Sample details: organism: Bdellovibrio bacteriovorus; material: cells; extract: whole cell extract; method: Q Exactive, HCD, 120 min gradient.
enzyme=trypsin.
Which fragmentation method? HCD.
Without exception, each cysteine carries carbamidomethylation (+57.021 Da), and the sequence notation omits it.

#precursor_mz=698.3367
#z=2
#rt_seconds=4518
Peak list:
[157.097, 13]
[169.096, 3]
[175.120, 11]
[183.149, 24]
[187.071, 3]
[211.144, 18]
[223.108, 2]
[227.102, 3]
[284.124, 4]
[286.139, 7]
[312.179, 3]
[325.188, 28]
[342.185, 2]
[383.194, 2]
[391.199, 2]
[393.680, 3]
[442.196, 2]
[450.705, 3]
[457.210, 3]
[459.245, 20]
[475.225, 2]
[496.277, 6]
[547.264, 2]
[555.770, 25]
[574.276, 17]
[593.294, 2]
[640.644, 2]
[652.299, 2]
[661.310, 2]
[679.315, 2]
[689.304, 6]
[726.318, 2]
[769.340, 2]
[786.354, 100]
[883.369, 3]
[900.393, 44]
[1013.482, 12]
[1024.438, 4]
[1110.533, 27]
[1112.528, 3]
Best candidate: VGEPLNPDDFHR
Confidence: 99%
Alternative assignments: none close
Mods: none; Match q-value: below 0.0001; From protein: Uncharacterized protein (B9G79_06935, A0A1Z3ND89); Organism: Bdellovibrio bacteriovorus
Fragment assignments: 157.097 b2 | 175.120 y1 | 183.149 internal-PL-28 | 187.071 internal-GE | 211.144 internal-PL | 227.102 internal-EP | 284.124 internal-GEP | 286.139 b3 | 312.179 y2 | 325.188 internal-PLN | 383.194 b4 | 393.680 y6^2+ | 450.705 y7^2+ | 459.245 y3 | 496.277 b5 | 547.264 y9-17^2+ | 555.770 y9^2+ | 574.276 y4 | 593.294 b6-17 | 652.299 internal-PLNPDD | 689.304 y5 | 786.354 y6 | 883.369 y7-17 | 900.393 y7 | 1013.482 y8 | 1110.533 y9